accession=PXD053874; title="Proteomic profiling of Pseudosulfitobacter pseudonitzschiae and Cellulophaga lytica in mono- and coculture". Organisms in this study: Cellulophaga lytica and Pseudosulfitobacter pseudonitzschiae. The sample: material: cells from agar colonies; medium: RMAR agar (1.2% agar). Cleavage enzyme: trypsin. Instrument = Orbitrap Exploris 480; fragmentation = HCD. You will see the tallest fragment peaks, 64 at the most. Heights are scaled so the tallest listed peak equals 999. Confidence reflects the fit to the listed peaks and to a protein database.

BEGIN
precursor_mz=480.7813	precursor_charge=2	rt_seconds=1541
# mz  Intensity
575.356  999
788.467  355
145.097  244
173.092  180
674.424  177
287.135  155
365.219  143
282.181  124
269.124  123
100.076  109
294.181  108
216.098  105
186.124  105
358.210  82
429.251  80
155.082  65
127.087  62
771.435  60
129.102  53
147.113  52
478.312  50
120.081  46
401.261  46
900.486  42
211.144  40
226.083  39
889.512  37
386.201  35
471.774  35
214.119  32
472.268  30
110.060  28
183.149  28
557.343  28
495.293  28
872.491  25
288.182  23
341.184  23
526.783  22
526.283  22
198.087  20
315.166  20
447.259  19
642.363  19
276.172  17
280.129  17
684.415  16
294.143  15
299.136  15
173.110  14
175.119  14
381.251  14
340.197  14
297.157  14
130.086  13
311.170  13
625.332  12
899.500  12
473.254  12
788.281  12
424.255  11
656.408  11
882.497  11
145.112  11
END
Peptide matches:
1. ATNVPLAFK, confident
Modified residues: none
Calculated monoisotopic mass: 959.5440 Da
Precursor mass error: +4.2 ppm
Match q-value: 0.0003
Observed mass: 959.548 Da
Cleavage: one end was not made by the enzyme
Order not fixed by the main ion series: P5-L6
Matched peaks: 575.356 = y5+ | 788.467 = y7+ | 145.097 = a2+ | 173.092 = b2+ | 674.424 = y6+ | 287.135 = b3+ | 365.219 = y3+ | 282.181 = int. PLA | 269.124 = b3-H2O+ | 294.181 = y2+ | 216.098 = int. TN | 186.124 = int. NV-CO | 358.210 = a4+ | 429.251 = int. PLAF | 155.082 = b2-H2O+ | 771.435 = y7-NH3+ | 129.102 = y1-H2O+ | 147.113 = y1+ | 120.081 = F immonium | 211.144 = int. PL | 889.512 = y8+ | 386.201 = b4+ | 471.774 = p-H2O++ | 214.119 = int. NV | 472.268 = p-NH3++ | 183.149 = int. PL-CO | 872.491 = y8-NH3+ | 288.182 = y5++ | 198.087 = int. TN-H2O | 315.166 = int. TNV | 276.172 = y2-H2O+ | 381.251 = int. VPLA | 297.157 = int. TNV-H2O | 130.086 = y1-NH3+ | 311.170 = int. NVP | 424.255 = int. NVPL